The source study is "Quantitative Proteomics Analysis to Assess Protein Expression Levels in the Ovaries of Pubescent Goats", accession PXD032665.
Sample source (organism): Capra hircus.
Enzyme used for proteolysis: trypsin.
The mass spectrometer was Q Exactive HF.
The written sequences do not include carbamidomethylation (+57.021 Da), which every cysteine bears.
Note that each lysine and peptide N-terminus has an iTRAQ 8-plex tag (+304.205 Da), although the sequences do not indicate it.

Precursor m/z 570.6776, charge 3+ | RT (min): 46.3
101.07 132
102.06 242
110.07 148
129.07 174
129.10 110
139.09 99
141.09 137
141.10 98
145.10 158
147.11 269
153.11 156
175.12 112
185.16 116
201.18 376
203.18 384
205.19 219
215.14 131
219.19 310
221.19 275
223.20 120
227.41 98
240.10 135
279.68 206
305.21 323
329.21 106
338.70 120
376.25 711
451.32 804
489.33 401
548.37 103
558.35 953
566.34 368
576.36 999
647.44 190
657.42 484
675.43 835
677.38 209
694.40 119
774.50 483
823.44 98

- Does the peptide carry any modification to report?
  Nope.

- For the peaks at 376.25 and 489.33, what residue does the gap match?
  That is a gap of 113.08, so it matches leucine or isoleucine (L/I) (residue mass 113.08).

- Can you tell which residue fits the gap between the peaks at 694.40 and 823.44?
  Gap 129.04: glutamate (E), residue mass 129.04.

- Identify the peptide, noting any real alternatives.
  ALSVVLEQDK [0.99]

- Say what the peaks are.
  101.07 → Imm-Q
102.06 → Imm-E
305.21 → cleaved tag
338.70 → y(3)-H2O++
376.25 → b(1)
451.32 → y(1)
489.33 → b(2)
548.37 → a(3)
558.35 → b(3)-H2O
566.34 → y(2)
576.36 → b(3)
647.44 → a(4)
657.42 → b(4)-H2O
675.43 → b(4)
677.38 → y(3)-NH3
694.40 → y(3)
774.50 → b(5)
823.44 → y(4)

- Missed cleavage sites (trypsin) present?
  Zero.

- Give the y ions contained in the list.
  y1, y2, y3 and y4.